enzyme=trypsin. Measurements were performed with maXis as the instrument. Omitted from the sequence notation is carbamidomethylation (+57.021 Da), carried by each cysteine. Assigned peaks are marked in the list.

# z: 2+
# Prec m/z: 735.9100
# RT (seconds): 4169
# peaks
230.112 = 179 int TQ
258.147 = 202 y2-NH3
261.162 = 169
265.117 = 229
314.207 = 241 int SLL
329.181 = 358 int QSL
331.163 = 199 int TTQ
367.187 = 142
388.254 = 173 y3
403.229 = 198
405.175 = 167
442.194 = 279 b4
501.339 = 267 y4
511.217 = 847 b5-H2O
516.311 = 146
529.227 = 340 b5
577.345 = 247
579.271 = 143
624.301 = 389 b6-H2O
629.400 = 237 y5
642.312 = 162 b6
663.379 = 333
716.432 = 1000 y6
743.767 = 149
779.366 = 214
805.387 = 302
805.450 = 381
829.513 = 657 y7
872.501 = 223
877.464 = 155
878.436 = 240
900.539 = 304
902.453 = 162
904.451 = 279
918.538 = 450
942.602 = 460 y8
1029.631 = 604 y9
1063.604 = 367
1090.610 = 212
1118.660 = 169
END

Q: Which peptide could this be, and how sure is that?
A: (pyro)-QTTQSLLSQLLQK
ID confidence: high

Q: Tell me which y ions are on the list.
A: y3, y4, y5, y6, y7, y8 and y9.

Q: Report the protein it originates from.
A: Conserved oligomeric Golgi complex subunit 8 (COG8, Q84K25), residues 182 to 194 (shared; other genes: 1).

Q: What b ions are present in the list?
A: b4, b5 and b6.